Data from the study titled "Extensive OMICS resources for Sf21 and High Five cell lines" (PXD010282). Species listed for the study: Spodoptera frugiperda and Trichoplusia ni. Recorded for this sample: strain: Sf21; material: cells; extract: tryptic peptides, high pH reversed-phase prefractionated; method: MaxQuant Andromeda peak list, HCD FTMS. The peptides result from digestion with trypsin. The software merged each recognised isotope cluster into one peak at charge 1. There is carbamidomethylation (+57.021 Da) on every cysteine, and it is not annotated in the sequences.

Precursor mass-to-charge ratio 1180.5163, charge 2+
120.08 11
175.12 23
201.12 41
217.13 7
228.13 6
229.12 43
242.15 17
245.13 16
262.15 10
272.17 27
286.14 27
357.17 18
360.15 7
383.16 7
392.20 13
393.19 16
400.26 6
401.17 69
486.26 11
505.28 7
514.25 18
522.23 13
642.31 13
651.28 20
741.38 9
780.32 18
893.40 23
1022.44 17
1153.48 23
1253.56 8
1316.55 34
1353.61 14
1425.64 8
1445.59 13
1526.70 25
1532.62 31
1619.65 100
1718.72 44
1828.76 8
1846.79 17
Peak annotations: 175.12 = y1, 262.15 = y2, 393.19 = y3, 522.23 = y4, 651.28 = y5, 780.32 = y6, 893.40 = y7, 1022.44 = y8, 1153.48 = y9, 1316.55 = y10, 1445.59 = y11, 1532.62 = y12, 1619.65 = y13, 1718.72 = y14, 1846.79 = y15, 229.12 = b2, 286.14 = b3, 401.17 = b4, 514.25 = b5, 642.31 = b6, 741.38 = b7, 1828.76 = y15-H2O, 383.16 = b4-H2O, 201.12 = a2, 486.26 = a5, 228.13 = QV internal, 242.15 = IQ internal
Peptide call: DLGDIQVSSEYMELEEEMSR (confidence 99%)
PTMs: none
Calculated monoisotopic mass: 2359.0196 Da
Mass error: -0.6 ppm